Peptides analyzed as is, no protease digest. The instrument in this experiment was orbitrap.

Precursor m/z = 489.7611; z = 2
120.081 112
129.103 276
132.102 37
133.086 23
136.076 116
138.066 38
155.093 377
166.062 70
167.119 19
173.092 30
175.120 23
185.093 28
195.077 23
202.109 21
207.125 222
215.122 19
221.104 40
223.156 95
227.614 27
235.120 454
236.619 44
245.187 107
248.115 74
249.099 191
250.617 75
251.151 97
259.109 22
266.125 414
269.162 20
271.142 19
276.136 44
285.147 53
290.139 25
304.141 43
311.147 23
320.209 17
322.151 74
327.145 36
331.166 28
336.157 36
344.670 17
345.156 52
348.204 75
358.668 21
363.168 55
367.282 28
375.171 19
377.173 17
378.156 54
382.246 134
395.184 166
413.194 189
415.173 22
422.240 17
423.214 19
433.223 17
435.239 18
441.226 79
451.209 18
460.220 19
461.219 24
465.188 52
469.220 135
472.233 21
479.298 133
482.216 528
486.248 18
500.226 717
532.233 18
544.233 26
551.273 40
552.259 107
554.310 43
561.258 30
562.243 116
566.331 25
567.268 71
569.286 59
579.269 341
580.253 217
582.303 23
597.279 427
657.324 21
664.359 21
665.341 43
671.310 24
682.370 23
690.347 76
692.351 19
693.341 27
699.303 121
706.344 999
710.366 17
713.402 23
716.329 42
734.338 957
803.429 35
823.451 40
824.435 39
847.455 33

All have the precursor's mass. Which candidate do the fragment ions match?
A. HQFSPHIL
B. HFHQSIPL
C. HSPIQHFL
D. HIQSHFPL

Pick A, HQFSPHIL. The number of matched b and y ions is 12 for A, 1 for B, 3 for C and 2 for D.

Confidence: 99%
Fragment annotation:
Imm-F 120.081
y1 132.102
int. SP 185.093
int. PH-CO 207.125
int. HI-CO 223.156
int. PH 235.120
y2 245.187
b2-H2O 248.115
b2-NH3 249.099
b4^2+ 250.617
int. HI 251.151
b2 266.125
int. QF 276.136
b5-H2O^2+ 290.139
int. SPH-H2O 304.141
int. SPH 322.151
int. QFS-H2O 345.156
int. PHI 348.204
b6-H2O^2+ 358.668
int. QFS 363.168
y3 382.246
b3-H2O 395.184
b3 413.194
int. SPHI 435.239
int. QFSP 460.220
int. FSPH 469.220
a4 472.233
y4 479.298
b4-H2O 482.216
b4 500.226
y5 566.331
a5 569.286
b5-H2O 579.269
b5-NH3 580.253
b5 597.279
a6 706.344
y6 713.402
b6-H2O 716.329
b6 734.338
y7-H2O 823.451
y7-NH3 824.435